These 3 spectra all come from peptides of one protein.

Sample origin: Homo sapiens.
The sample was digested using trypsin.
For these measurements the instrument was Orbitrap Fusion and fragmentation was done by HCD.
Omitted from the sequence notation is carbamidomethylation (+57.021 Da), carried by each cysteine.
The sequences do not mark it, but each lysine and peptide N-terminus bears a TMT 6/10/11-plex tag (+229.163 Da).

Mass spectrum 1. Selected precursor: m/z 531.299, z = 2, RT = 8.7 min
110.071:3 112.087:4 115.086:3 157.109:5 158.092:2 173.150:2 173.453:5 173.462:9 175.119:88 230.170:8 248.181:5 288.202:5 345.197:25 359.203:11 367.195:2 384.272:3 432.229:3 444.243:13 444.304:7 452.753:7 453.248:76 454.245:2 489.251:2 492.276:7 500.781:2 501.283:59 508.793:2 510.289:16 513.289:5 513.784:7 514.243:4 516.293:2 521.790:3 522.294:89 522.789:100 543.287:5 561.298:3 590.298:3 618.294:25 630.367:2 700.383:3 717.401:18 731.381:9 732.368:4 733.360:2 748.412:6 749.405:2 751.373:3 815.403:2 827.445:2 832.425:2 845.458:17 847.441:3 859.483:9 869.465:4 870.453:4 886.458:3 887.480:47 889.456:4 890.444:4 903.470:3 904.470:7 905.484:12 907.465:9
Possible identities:
* DSGELRR - very likely, 95%
Marked peaks:
522.789 prec-NH3 2+
522.294 prec-H2O 2+
175.119 y1
887.480 b6
345.197 b1
618.294 b4
717.401 y6
444.243 b6 2+
359.203 y6 2+
731.381 b5
859.483 a6
230.170 tag ion
444.304 y3
157.109 y1-H2O
869.465 b6-H2O
870.453 b6-NH3
112.087 imm. R-NH3
590.298 a4
432.229 b2
158.092 y1-NH3
630.367 y5
489.251 b3

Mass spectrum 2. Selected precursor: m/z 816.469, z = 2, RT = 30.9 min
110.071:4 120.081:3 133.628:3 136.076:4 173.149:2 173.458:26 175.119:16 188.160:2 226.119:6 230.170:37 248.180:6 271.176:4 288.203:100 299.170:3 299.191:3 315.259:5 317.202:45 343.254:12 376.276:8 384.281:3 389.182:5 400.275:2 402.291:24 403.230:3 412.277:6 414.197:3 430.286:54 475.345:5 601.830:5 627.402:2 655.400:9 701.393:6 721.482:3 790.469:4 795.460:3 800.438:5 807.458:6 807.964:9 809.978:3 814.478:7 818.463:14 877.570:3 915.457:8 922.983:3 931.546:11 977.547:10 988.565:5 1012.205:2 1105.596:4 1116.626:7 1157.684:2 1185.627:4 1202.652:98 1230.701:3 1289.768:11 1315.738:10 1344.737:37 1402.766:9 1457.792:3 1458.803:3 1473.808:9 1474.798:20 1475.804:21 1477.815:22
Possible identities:
* SIPQYLGQLDIR - near certain, 99%
Marked peaks:
288.203 y2
1202.652 y10
430.286 b2
317.202 b1
1344.737 b10
230.170 tag ion
402.291 a2
175.119 y1
818.463 b5
931.546 b6
977.547 y8
1315.738 y11
807.964 prec-NH3 2+
655.400 b4
1116.626 b8
814.478 y7
807.458 prec-H2O 2+
412.277 b2-H2O
701.393 y6
226.119 internal PQ
389.182 internal PQY
988.565 b7
601.830 y10 2+
1185.627 y10-NH3
271.176 y2-NH3
136.076 imm. Y
790.469 a5
1105.596 y9
403.230 y3
414.197 internal GQLD
299.170 internal LGQ
627.402 a4

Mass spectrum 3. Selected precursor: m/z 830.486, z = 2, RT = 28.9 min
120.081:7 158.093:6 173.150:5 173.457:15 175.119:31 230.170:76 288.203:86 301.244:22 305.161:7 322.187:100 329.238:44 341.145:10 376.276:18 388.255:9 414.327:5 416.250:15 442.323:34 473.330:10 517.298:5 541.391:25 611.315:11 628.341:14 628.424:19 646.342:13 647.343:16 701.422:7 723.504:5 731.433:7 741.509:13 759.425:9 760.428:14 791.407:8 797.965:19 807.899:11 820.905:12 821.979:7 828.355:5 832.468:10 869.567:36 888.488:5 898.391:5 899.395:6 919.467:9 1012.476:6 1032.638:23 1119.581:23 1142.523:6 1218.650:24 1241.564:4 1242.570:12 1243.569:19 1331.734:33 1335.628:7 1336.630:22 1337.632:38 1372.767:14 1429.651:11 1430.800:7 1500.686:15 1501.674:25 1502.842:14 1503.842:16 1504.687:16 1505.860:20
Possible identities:
* VIVSLQYPQDLR - near certain, 99%
Marked peaks:
288.203 y2
230.170 tag ion
329.238 b1
869.567 b6
442.323 b2
1331.734 y11
175.119 y1
541.391 b3
1218.650 y10
1119.581 y9
1032.638 b7
301.244 a1
628.424 b4
628.341 y5
1372.767 b10
741.509 b5
611.315 y5-NH3
341.145 internal PQD
919.467 y7
791.407 y6
821.979 prec-NH3 2+
158.093 y1-NH3
723.504 b5-H2O
414.327 a2

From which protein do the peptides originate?
Armadillo repeat-containing protein 12 (ARMC12, Q5T9G4).

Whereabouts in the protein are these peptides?
SIPQYLGQLDIR (4-15), DSGELRR (66-72), VIVSLQYPQDLR (312-323).

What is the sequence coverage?
The coverage comes to 31 of 340 residues, or 9%.